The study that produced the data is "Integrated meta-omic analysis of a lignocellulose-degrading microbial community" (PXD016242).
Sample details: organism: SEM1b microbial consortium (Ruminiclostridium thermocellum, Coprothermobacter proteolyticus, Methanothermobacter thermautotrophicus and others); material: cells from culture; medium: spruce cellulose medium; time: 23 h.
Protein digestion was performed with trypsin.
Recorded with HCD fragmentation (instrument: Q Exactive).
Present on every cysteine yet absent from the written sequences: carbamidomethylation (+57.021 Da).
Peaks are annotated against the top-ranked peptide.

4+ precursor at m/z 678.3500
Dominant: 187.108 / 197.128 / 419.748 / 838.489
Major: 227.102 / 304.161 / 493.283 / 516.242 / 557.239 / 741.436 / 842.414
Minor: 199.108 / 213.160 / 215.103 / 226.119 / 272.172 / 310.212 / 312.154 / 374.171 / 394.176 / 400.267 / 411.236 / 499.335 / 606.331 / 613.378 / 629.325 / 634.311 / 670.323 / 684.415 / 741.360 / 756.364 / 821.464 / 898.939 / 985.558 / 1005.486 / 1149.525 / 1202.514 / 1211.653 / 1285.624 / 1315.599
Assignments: 187.108 [a2], 197.128 [int VP], 199.108 [int PE-CO], 213.160 [int VI], 215.103 [b2], 226.119 [int PGA], 227.102 [int PE], 272.172 [y2], 310.212 [int PVI], 312.154 [b3], 374.171 [int PEF], 400.267 [y3], 411.236 [y8-NH3 2+], 419.748 [y8 2+], 493.283 [y9 2+], 499.335 [y4], 606.331 [y11 2+], 613.378 [y5], 684.415 [y6], 741.360 [b14-H2O 2+], 741.436 [y7], 821.464 [y8-NH3], 838.489 [y8], 985.558 [y9], 1211.653 [y11]
Matches:
1) DVPVIGFLAHM[Oxidation]DTSPEFPGANVKPR (prob. 90%)
PTMs: oxidation on M11
Mass error: +4.6 ppm
Bond coverage: 11 of 24
Protein match: Peptidase T (pepT, B5Y9V8)
Position in protein: 71-95
Organism: Coprothermobacter proteolyticus